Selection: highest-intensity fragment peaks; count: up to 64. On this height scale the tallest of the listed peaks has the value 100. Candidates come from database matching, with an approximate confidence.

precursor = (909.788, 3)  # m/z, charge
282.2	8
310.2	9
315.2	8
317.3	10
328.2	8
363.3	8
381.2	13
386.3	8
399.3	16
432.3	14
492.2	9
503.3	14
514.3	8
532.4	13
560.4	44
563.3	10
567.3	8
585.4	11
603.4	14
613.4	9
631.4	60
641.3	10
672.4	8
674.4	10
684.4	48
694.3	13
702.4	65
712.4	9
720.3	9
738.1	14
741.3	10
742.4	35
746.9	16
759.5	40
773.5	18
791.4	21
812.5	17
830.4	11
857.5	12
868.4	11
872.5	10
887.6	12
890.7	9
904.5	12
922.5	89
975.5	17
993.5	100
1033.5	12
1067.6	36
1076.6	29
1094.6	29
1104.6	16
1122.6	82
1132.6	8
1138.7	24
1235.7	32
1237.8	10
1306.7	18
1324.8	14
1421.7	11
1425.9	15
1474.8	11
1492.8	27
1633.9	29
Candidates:
* YGTPIAVGAYTPTEALEAYQAGADAVK | almost certain, 99%
Mods: none
Formula: C123H187N29O41
Theoretical neutral mass: 2726.3439 Da
Bond coverage: 14 of 26
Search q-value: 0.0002
Order not shown by the fragments: Y1-I5, G8-A9, Y10-T11, P12-E14, E17-A18, Y19-Q20, A25-K27
Annotated peaks: y3 = 317.3; y4 = 432.3; y5 = 503.3; b5-H2O = 514.3; b5 = 532.4; y6 = 560.4; b6-H2O = 585.4; b6 = 603.4; y7-H2O = 613.4; y7 = 631.4; a7 = 674.4; b7-H2O = 684.4; b7 = 702.4; b15-H2O²⁺ = 738.1; b8-H2O or y8-H2O = 741.3; b15²⁺ = 746.9; y8 or b8 = 759.5; b9-H2O = 812.5; b9 = 830.4; y17²⁺ or b17²⁺ = 868.4; y9-H2O = 904.5; y9 = 922.5; b10-H2O or y10-H2O = 975.5; y10 or b10 = 993.5; b11-H2O = 1076.6; b11 = 1094.6; y11 = 1122.6; y12 = 1235.7; y13 = 1306.7; b14 = 1421.7; b15-H2O = 1474.8; b15 = 1492.8; y16 = 1633.9

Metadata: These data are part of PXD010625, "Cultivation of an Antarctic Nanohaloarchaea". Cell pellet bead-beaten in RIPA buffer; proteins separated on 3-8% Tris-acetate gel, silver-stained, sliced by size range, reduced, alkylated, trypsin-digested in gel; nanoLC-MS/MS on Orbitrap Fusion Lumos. The proteins underwent trypsin digestion. Instrument for these spectra: Orbitrap Fusion Lumos. Low-resolution MS/MS; allow 0.5 m/z on fragment masses.